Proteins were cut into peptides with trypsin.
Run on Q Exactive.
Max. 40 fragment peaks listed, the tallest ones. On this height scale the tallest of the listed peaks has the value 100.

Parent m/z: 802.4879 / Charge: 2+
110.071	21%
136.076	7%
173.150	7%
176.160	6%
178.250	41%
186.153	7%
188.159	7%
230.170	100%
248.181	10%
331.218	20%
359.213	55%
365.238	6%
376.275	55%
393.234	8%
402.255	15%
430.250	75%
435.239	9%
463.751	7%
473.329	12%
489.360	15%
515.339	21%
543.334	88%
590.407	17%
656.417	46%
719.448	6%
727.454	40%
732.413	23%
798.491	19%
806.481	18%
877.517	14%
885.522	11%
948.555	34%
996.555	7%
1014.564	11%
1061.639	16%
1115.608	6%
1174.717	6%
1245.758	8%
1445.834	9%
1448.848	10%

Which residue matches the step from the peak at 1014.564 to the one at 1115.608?
Observed difference: 101.044. Matching residue: threonine (T). Residue mass: 101.048.

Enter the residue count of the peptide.
Its length is 11 residues.

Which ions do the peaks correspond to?
376.275 [y1 +K(+229.16)] | 489.360 [y2 +L] | 590.407 [y3 +T] | 719.448 [y4 +E] | 806.481 [y5 +S] | 877.517 [y6 +A] | 948.555 [y7 +A] | 1061.639 [y8 +I] | 1174.717 [y9 +L] | 1245.758 [y10 +A] | 359.213 [b1 +(+229.16)-E] | 430.250 [b2 +A] | 543.334 [b3 +L] | 656.417 [b4 +I] | 727.454 [b5 +A] | 798.491 [b6 +A] | 885.522 [b7 +S] | 1014.564 [b8 +E] | 1115.608 [b9 +T] | 996.555 [b8-H2O] | 331.218 [a1] | 402.255 [a2] | 515.339 [a3] | 230.170 [whole tag]

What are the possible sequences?
(+229.16)-EALIAASETLK(+229.16)
Estimated probability: 0.99

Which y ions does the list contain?
y1, y2, y3, y4, y5, y6, y7, y8, y9 and y10.

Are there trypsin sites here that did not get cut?
Zero.